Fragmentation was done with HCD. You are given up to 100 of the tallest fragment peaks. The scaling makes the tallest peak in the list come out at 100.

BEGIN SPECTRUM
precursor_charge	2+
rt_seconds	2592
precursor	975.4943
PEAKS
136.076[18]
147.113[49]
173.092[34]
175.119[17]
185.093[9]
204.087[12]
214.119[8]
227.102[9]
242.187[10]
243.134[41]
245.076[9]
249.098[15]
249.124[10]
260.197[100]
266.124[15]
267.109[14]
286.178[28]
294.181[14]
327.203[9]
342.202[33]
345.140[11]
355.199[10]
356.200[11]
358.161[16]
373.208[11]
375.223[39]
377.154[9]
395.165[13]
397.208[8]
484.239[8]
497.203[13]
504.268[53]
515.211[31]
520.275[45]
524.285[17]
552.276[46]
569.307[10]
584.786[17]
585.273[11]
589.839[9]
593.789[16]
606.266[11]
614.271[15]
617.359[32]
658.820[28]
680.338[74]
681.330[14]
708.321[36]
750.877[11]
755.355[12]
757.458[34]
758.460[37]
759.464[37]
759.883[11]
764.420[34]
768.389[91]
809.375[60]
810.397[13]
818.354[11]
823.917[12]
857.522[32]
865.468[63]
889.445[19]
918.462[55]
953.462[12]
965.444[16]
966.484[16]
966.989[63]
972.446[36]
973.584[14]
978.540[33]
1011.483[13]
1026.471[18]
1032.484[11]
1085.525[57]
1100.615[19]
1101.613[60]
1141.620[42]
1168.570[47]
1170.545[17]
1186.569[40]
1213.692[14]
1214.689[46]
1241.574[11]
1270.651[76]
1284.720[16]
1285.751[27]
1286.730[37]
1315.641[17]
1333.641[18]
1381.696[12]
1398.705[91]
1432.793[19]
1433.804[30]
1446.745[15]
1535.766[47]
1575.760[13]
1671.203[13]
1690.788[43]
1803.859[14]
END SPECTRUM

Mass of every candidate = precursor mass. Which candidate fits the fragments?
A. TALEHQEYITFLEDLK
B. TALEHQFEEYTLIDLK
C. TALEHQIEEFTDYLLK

Best fit: A

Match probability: 99%
Assignments:
  260.197 y(2)
  768.389 y(12)^2
  1398.705 y(11)
  1270.651 y(10)
  680.338 b(6)
  865.468 y(7)
  966.989 prec-NH3^2
  809.375 b(7)
  1085.525 b(9)
  504.268 y(4)
  147.113 y(1)
  1168.570 b(10)-H2O
  1535.766 y(12)
  552.276 b(5)
  1690.788 b(14)
  1141.620 y(9)
  243.134 internal LE
  1186.569 b(10)
  375.223 y(3)
  972.446 b(8)
  173.092 b(2)
  764.420 y(6)
  978.540 y(8)
  617.359 y(5)
  286.178 b(3)
  658.820 b(11)-NH3^2
  889.445 y(14)^2
  136.076 Y immonium
  1333.641 b(11)
  1315.641 b(11)-H2O
  524.285 a(5)
  584.786 b(10)-H2O^2
  358.161 internal LED
  593.789 b(10)^2
  966.484 prec-H2O^2
  249.098 internal EH-H2O
  1446.745 b(12)
  266.124 internal HQ
  1803.859 b(15)
  267.109 internal EH
  395.165 internal EHQ
  1575.760 b(13)
  1381.696 y(11)-NH3
  823.917 y(13)-H2O^2
  759.883 y(12)-NH3^2
  585.273 b(10)-NH3^2
  249.124 internal TF
  242.187 y(2)-H2O
  377.154 internal EHQ-H2O
  245.076 internal ED
  397.208 b(4)-H2O